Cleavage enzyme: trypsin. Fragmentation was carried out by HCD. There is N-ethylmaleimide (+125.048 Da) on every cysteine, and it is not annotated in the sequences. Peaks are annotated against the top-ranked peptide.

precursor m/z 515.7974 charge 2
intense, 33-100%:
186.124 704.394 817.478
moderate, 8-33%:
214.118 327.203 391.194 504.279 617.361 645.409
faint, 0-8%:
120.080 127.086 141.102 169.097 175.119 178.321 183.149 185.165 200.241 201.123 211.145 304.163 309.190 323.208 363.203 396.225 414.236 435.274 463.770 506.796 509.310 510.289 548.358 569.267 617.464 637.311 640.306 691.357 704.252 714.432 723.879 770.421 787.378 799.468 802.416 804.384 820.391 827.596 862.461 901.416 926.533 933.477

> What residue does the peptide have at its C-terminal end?
Arginine, written R.

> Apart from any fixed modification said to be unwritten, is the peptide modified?
The answer is no.

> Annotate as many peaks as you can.
* 175.12 = y1
* 304.16 = y2
* 391.19 = y3
* 504.28 = y4
* 617.36 = y5
* 704.39 = y6
* 817.48 = y7
* 214.12 = b2
* 327.20 = b3
* 414.24 = b4
* 799.47 = y7-H2O
* 396.23 = b4-H2O
* 509.31 = b5-H2O
* 510.29 = b5-NH3
* 186.12 = a2
* 506.80 = precursor-H2O++
* 201.12 = int(LS)

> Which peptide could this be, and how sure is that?
NVLSILSER (confident, 99%)
Likely also present: ERPGEAFNPLLFR [z=3] - y3 435.27, y4 548.36, b5 569.27, b6 640.31, y5 645.41, b7 787.38, b8 901.42